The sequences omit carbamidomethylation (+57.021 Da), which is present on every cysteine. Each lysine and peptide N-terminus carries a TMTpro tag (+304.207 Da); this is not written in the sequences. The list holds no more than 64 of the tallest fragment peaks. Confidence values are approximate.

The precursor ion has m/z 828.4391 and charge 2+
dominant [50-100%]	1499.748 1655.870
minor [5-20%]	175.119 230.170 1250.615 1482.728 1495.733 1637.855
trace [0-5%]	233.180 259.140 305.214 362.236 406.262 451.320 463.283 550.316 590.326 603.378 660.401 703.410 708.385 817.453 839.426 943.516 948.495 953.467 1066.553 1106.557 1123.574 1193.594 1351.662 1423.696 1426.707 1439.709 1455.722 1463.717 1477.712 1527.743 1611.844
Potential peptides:
1. TGSGTMNLGGSLTR [0.90]
Mods: only the fixed ones; Theoretical neutral mass: 1654.8633 Da; Precursor mass error: +0.2 ppm; Explained intensity: 51%; Protein match: F-actin-capping protein subunit beta (CAPZB, A0A9F3QUQ4); Residues: 95-108; Taxon: Python bivittatus; Measured neutral mass: 1654.864 Da; Order taken from the database: G4-T5, G10-T13
Matched peaks: {"175.119": "y1", "259.140": "y2-NH3", "305.214": "intact tag", "406.262": "b1", "463.283": "b2", "550.316": "b3", "590.326": "y6", "703.410": "y7", "708.385": "b5", "817.453": "y8", "839.426": "b6", "948.495": "y9", "953.467": "b7", "1066.553": "b8", "1106.557": "y11", "1123.574": "b9", "1193.594": "y12", "1250.615": "y13", "1655.870": "p"}

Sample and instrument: The material is from Python bivittatus. Experimental condition: material: heart ventricle tissue; mixed: pooled feeding timepoints (TMT multiplex). enzyme=trypsin. Measurements were performed with Q Exactive HF-X as the instrument. Peaks come from MaxQuant's processed lists, in which most multiply charged fragments are given as 1+.